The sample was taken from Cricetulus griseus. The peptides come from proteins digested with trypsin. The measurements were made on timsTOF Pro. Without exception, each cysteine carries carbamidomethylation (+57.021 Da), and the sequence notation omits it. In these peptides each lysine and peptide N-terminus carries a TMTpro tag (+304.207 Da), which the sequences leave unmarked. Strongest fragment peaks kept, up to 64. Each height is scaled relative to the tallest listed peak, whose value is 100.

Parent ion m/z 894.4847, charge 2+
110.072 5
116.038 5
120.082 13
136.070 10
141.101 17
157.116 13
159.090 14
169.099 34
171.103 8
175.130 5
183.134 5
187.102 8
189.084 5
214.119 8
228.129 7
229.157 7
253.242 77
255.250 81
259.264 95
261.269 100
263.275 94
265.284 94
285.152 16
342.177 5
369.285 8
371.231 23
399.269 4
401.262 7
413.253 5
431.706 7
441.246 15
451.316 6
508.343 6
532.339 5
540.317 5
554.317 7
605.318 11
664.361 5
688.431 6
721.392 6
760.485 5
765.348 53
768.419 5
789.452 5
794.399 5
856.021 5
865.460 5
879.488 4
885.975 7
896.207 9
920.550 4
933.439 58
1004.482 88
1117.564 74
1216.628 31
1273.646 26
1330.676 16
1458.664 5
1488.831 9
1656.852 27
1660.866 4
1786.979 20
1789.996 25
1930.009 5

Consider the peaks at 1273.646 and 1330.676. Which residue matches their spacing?
Gap 57.030: glycine (G), residue mass 57.021.

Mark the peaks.
b3	605.32
b4	765.35
b6	933.44
b7	1004.48
b8	1117.56
b9	1216.63
b10	1273.65
b11	1330.68
b14	1656.85
prec-NH3++	885.98
int. VGG	214.12
int. GGIN	342.18

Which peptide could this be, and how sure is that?
NGECPAALVGGINVL
Probability: 0.99

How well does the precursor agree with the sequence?
Since the calculated m/z is 894.4859, the error works out to -1.3 ppm.

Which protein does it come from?
Fatty acid synthase (Fasn, G3GXD7), residues 177 to 191 (other genes whose proteins hold it: 1).

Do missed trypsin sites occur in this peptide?
No.